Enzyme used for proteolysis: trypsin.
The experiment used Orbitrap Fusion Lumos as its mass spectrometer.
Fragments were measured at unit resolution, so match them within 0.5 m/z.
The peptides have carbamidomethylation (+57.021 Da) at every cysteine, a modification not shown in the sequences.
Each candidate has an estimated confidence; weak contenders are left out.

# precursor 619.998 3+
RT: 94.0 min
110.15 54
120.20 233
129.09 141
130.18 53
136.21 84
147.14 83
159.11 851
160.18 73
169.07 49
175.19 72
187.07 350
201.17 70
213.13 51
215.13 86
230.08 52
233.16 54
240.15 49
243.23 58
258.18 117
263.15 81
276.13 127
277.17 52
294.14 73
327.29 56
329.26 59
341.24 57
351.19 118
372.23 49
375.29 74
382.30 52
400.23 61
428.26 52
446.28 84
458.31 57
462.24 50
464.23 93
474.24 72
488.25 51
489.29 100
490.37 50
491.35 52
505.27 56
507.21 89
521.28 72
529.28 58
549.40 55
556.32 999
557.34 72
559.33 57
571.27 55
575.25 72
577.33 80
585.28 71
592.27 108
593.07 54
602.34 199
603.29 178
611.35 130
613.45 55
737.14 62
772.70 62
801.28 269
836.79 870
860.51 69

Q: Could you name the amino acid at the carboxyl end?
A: K, that is, lysine.

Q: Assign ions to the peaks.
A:
- y1 +K, 147.14
- y2 +E, 276.13
- y3 +V, 375.29
- y4 +L, 488.25
- y5 +A, 559.33
- y8 +DAD, 860.51
- y15^2, 801.28
- y16^2 +A, 836.79
- b2 +SV, 187.07
- y1-18, 129.09
- b3-18, 240.15
- a2, 159.11
- b3 or y2-18, 258.18

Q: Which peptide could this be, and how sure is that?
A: SVAGAEELLKDADALVEK
Reliability: 0.99